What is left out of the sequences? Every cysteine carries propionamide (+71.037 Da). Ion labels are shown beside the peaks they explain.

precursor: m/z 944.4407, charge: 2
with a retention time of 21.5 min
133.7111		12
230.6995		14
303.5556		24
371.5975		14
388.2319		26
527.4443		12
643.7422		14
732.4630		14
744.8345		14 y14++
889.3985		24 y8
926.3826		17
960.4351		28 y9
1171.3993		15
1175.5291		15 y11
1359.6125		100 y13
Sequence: VTAQEPSSQAGPQEESSR
Match probability: 90%
Modifications: none | Chemical formula: C75H122N24O33 | Calculated mass: 1886.8606 Da | Matched intensity: 53% | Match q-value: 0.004 | Organism: Bos taurus | Neutral mass: 1886.867 Da | Order taken from the database: V1-Q4, P6-S7, S8-Q9, G11-R18

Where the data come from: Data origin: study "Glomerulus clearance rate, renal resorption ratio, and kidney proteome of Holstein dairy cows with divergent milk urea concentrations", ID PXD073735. Derived from Bos taurus. Conditions of this sample: strain: German Holstein; material: kidney cortex and medulla; medium: total mixed ration, 15% crude protein. Digestion enzyme: trypsin. Source instrument: Q Exactive HF.